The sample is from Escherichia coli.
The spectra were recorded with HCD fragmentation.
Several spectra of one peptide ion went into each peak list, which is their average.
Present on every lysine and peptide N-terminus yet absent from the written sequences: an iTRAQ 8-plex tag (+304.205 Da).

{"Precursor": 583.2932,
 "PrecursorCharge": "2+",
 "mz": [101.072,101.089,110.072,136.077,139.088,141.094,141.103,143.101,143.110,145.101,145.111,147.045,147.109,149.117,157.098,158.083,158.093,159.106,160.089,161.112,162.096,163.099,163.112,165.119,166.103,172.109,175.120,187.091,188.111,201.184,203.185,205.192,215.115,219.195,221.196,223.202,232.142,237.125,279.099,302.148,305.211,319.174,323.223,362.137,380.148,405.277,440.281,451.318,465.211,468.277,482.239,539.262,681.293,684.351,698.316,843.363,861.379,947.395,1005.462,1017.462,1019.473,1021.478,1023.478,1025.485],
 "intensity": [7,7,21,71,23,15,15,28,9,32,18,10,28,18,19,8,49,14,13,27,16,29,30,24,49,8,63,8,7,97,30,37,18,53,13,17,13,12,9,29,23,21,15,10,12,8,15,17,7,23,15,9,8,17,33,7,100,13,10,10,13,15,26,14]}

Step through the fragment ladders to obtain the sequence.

Precursor at m/z 583.2932 and 2+, hence neutral mass 1164.572 Da.

The y ladder begins at 19.018 (water plus a proton) and is read from the C-terminus:
y1 175.120: +156.102 = R
y2 232.142: +57.022 = G
y3 319.174: +87.032 = S
y4 482.239: +163.065 = Y
y6 698.316: +216.077 = a gap (could be C + L/I, or D + T, or E + S, in either order)
Interval from the last y ion to the full peptide (MH+): 467.26 = Y with the terminal +304.21

b series | from N-terminus | start H+ (1.007):
b1 468.277: +467.270 = Y with the terminal +304.21
b3 684.351: +216.074 = a gap (could be C + L/I, or D + T, or E + S, in either order)

These steps get as far as Y<216.074>YSGR, leaving the gaps open.

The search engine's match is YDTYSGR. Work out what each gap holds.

216.074 = DT (calculated 216.075)
Its calculated mass is 1164.572 Da, and the precursor gives 1164.572.

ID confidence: 99%
Peak labels:
- y1+, 175.120
- y2+, 232.142
- y3+, 319.174
- y4+, 482.239
- y6+, 698.316
- b1+, 468.277
- b3+, 684.351
- y1-NH3+, 158.093
- y2-NH3+, 215.115
- y3-NH3+, 302.148
- y4-NH3+, 465.211
- y6-NH3+, 681.293
- a1+, 440.281
- internal DTY-H2O, 362.137
- internal DTY, 380.148
- imm Y, 136.077
- cleaved tag, 305.211